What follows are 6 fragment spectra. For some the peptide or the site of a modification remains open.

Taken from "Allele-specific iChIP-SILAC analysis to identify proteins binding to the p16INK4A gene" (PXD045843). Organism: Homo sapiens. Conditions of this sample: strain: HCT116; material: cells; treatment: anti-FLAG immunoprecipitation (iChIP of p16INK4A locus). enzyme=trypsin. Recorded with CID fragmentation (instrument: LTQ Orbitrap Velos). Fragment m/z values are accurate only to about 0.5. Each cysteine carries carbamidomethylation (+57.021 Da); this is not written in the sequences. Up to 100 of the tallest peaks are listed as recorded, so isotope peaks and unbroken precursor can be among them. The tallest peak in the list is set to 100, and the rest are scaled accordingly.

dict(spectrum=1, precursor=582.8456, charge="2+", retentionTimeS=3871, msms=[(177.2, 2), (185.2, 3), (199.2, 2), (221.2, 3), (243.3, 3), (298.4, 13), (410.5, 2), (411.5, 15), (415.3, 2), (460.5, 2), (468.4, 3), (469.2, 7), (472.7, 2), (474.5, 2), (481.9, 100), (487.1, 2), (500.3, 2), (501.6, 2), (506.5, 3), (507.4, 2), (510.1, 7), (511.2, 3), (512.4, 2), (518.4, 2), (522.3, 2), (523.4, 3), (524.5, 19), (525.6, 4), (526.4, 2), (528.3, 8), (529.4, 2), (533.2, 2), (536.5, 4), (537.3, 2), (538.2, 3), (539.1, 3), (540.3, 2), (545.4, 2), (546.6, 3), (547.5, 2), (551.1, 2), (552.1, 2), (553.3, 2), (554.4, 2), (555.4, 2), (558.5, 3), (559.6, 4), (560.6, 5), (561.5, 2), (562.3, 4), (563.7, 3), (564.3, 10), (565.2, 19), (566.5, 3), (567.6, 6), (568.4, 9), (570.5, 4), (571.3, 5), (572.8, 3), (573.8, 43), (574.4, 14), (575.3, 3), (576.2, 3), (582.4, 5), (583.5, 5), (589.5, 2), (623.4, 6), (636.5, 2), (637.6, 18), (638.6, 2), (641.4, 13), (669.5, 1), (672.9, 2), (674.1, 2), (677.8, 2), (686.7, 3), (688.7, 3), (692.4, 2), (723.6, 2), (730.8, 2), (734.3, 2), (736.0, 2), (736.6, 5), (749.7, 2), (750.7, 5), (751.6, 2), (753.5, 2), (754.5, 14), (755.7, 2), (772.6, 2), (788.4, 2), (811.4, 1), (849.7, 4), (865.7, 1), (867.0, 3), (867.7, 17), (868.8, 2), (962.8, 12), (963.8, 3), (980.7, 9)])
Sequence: DSPDLLLLLR[+10.0083]
Assignment confidence: secure, 99%
Could also be: none
Calculated monoisotopic mass: 1163.6789 Da | Protein: Negative elongation factor B (NELFB, Q8WX92) | Protein's organism: Homo sapiens | Measured neutral mass: 1163.677 Da | Order not fixed by the main ion series: D1-S2, P3-D4
What each peak is:
y(8)^2	481.9
p-H2O^2	573.8
y(4)	524.5
y(5)	637.6
b(8)	867.7
y(3)	411.5
b(7)	754.5
b(6)	641.4
y(2)	298.4
y(8)	962.8
b(9)	980.7
b(5)	528.3
b(6)-H2O	623.4
y(6)	750.7
y(4)-H2O	506.5
y(8) iso1	963.8
b(7) iso1	755.7
y(5) iso1	638.6
b(4)	415.3
b(5) iso1	529.4
b(8) iso1	868.8
y(6) iso1	751.6

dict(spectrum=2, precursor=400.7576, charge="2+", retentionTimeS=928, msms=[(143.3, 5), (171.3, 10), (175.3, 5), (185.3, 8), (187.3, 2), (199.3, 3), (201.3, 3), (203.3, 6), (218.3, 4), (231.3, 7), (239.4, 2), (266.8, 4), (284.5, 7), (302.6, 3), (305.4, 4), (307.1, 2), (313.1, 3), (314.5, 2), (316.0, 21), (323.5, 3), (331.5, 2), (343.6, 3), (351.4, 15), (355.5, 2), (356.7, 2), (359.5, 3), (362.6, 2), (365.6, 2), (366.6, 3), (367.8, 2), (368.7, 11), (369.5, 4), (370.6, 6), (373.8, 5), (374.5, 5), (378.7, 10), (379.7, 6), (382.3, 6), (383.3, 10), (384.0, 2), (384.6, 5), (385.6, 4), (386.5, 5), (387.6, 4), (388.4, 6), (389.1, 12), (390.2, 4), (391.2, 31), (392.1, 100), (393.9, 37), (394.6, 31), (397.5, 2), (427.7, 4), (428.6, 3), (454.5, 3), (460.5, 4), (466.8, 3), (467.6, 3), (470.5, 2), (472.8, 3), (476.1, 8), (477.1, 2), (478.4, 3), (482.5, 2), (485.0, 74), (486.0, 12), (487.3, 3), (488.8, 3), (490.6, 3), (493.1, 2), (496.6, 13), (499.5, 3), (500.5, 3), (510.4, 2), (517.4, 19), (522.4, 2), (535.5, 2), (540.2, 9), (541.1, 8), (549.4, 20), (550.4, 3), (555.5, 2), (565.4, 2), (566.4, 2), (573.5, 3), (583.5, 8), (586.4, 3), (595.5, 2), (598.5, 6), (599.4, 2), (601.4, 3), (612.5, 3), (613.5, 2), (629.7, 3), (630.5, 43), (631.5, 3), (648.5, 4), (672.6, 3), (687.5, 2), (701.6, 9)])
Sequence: VALGHGLK[+6.0201]
Assignment confidence: secure, 99%
Could also be: none
Calculated monoisotopic mass: 799.5012 Da | Protein: FACT complex subunit SSRP1 (SSRP1, Q08945) | Protein's organism: Homo sapiens | Measured neutral mass: 799.501 Da | Order not fixed by the main ion series: L3-H5, G6-L7
What each peak is:
p-H2O^2	392.1
y(6)	630.5
y(6)^2 or b(7)-H2O^2	316.0
y(5) or b(6)-H2O	517.4
y(7)^2	351.4
b(2)	171.3
y(7)	701.6
a(2)	143.3
b(7)	648.5
b(5)	478.4
y(6) iso1	631.5

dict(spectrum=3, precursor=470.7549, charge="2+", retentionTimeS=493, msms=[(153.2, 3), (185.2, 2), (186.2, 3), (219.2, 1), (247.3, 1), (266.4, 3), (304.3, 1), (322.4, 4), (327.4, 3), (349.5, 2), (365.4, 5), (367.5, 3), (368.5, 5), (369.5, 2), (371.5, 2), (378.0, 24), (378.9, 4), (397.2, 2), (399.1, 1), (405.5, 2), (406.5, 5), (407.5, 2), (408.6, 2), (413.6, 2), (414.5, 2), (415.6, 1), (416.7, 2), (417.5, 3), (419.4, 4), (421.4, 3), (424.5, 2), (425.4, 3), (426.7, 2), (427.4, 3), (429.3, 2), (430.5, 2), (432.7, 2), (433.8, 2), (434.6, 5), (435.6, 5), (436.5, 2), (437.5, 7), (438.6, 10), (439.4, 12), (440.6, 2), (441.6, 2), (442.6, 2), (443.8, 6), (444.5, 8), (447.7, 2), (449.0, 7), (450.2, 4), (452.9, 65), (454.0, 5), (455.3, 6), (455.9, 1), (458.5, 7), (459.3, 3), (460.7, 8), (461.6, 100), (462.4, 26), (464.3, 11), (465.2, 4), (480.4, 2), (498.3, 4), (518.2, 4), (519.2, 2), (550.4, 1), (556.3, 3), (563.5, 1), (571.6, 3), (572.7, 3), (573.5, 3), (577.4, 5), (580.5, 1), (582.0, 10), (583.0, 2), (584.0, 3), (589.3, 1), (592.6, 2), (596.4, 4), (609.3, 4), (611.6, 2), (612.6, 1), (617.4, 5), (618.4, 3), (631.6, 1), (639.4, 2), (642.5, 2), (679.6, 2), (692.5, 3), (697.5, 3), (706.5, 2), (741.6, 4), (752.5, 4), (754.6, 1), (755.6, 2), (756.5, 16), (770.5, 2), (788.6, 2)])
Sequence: ENTQTTIK[+6.0201]
Assignment confidence: uncertain, 55%
Could also be: none
Measured neutral mass: 939.495 Da
What each peak is:
p-H2O^2	461.6
b(4)-H2O	455.3
y(5)	596.4
b(5)-H2O	556.3
y(6)	697.5
y(1)	153.2

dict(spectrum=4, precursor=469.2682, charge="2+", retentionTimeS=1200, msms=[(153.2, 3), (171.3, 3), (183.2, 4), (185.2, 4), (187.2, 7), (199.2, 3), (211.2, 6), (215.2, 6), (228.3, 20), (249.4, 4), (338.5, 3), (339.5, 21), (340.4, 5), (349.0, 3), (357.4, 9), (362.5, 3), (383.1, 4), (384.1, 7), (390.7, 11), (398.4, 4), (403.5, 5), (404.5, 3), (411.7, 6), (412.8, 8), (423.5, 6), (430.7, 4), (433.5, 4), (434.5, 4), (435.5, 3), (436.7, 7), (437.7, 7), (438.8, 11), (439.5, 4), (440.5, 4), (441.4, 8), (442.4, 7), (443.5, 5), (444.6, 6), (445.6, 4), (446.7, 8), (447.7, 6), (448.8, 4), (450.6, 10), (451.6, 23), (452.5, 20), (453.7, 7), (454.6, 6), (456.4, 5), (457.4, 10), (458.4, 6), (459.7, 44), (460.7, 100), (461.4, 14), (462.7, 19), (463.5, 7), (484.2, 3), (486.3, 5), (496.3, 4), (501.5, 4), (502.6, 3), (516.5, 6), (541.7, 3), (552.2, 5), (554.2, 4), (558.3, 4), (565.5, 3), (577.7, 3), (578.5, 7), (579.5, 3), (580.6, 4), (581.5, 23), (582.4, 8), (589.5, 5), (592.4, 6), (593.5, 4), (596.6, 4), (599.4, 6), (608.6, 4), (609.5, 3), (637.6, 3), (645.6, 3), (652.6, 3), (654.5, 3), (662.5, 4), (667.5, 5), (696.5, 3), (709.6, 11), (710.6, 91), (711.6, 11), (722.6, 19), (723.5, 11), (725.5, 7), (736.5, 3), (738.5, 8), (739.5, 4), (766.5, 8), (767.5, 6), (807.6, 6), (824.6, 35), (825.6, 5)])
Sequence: INEEISVK[+6.0201]
Assignment confidence: secure, 99%
Could also be: none
Calculated monoisotopic mass: 936.5223 Da | Protein: Heterogeneous nuclear ribonucleoprotein U-like protein 1 (HNRNPUL1, Q9BUJ2) | Protein's organism: Homo sapiens | Measured neutral mass: 936.522 Da | Order not fixed by the main ion series: S6-V7
What each peak is:
p-H2O^2	460.7
y(6)	710.6
y(7)	824.6
y(5)	581.5
y(3)	339.5
y(4)	452.5
b(2)	228.3
y(6) iso1	711.6
b(3)	357.4
y(4) iso1	453.7
y(7)-NH3	807.6
b(5)	599.4
b(2)-NH3	211.2
b(4)	486.3
y(7) iso1	825.6
y(1)	153.2

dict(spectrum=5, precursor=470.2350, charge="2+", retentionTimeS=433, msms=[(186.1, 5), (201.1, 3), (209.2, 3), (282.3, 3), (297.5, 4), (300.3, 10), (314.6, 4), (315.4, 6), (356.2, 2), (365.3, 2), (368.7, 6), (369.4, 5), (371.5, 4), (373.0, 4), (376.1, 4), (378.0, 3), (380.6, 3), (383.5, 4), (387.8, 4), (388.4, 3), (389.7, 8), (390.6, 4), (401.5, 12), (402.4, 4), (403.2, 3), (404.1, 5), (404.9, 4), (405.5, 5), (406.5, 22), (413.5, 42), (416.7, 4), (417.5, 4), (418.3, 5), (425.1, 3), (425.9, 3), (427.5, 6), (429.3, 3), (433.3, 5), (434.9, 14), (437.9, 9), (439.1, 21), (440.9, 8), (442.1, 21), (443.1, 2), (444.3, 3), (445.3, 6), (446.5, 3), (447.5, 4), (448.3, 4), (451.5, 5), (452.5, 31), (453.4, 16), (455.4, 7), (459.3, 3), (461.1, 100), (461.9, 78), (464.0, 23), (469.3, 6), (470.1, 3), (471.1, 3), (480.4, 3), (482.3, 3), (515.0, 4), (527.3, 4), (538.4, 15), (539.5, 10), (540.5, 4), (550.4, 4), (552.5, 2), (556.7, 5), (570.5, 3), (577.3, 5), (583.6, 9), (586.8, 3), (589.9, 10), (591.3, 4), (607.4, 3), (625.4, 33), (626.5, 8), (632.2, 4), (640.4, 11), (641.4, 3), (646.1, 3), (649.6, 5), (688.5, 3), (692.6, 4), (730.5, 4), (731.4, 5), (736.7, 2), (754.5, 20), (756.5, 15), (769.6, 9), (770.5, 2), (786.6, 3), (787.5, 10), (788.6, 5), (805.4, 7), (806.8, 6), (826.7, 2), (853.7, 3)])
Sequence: GGAESHTFK[+6.0201]
Assignment confidence: secure, 99%
Could also be: none
Calculated monoisotopic mass: 938.4553 Da | Protein: Cysteine-rich protein 1 (CRIP1, P50238) | Protein's organism: Homo sapiens | Measured neutral mass: 938.455 Da | Order not fixed by the main ion series: none
What each peak is:
p-H2O^2	461.1
y(7)^2	413.5
y(5)	625.4
y(8)^2	442.1
y(6)	754.5
y(4)	538.4
y(3)	401.5
b(7)	640.4
b(8)	787.5
y(2)	300.3
y(5) iso1	626.5
b(8) iso1	788.6
y(2)-H2O	282.3
y(5)-H2O	607.4
b(7) iso1	641.4

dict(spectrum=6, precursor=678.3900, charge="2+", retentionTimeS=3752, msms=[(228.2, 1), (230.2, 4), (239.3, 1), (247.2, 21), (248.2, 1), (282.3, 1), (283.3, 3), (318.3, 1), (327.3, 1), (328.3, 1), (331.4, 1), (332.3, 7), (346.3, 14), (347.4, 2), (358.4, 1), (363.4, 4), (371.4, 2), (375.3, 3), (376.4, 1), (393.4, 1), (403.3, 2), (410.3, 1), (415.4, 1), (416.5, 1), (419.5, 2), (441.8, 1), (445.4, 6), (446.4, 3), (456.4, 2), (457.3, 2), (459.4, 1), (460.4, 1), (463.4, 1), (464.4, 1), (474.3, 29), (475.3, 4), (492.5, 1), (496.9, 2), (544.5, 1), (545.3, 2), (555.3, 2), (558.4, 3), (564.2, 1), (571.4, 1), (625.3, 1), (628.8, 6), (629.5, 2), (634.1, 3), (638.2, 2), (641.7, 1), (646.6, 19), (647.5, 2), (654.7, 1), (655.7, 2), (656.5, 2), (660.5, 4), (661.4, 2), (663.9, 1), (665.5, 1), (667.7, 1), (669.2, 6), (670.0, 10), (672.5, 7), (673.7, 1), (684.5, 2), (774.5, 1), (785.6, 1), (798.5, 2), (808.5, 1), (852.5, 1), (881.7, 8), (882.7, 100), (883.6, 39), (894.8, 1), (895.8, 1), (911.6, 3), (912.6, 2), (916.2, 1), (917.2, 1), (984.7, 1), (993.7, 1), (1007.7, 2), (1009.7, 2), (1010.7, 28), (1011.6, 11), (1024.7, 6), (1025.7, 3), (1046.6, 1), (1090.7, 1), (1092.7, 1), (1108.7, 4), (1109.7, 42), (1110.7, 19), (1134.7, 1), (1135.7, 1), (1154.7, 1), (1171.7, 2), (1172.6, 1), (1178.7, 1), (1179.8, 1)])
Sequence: VM[+15.9949]VQPINLIFR[+10.0083]
Assignment confidence: secure, 99%
Could also be: none
Calculated monoisotopic mass: 1354.7670 Da | Protein: Small nuclear ribonucleoprotein E (SNRPE, P62304) | Protein's organism: Homo sapiens | Measured neutral mass: 1354.765 Da | Order not fixed by the main ion series: V1-M2, P5-I6
What each peak is:
y(7)	882.7
y(9)	1109.7
y(7) iso1	883.6
b(4)	474.3
y(8)	1010.7
b(2)	247.2
y(9) iso1	1110.7
b(3)	346.3
y(8) iso1	1011.6
y(2)	332.3
y(5)	672.5
y(3)	445.4
b(9)	1024.7
b(2)-NH3	230.2
b(4) iso1	475.3
b(8)	911.6
y(4)	558.4
b(9) iso1	1025.7
b(7)	798.5
b(9)-NH3	1007.7
b(10)	1171.7
b(6)	684.5
b(8) iso1	912.6
b(10) iso1	1172.6
y(5) iso1	673.7